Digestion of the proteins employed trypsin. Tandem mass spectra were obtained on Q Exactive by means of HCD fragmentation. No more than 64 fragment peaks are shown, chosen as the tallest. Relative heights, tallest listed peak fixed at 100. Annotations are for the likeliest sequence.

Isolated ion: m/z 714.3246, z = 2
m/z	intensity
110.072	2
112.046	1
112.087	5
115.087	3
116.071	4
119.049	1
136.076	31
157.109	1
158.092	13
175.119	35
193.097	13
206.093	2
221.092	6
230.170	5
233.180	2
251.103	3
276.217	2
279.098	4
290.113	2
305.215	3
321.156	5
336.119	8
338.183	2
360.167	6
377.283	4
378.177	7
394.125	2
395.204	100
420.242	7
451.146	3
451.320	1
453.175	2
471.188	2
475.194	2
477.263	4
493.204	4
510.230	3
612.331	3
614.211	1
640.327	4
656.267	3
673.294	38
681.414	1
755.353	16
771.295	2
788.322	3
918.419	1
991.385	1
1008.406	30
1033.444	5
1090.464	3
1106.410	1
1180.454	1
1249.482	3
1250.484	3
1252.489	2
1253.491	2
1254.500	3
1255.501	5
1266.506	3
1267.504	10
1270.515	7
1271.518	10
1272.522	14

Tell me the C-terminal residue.
R (arginine).

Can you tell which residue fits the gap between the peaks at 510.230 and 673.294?
Subtraction gives 163.064, which matches the residue mass of tyrosine (Y) (163.063).

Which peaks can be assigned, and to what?
175.119: y1 | 338.183: y2 | 395.204: y3 | 510.230: y4 | 673.294: y5 | 788.322: y6 | 1008.406: y8 | 420.242: b1 | 477.263: b2 | 640.327: b3 | 755.353: b4 | 918.419: b5 | 1033.444: b6 | 1090.464: b7 | 157.109: y1-H2O | 158.092: y1-NH3 | 321.156: y2-NH3 | 378.177: y3-NH3 | 493.204: y4-NH3 | 656.267: y5-NH3 | 771.295: y6-NH3 | 991.385: y8-NH3 | 612.331: a3 | 193.097: int GY-CO | 221.092: int GY | 251.103: int YD-CO | 279.098: int YD | 336.119: int GYD | 394.125: int DYD | 451.146: int DYDG | 112.087: imm R-NH3 | 136.076: imm Y | 305.215: tag ion

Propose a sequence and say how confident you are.
[+304.2071]-DGYDYDGYR
Probability correct: 0.99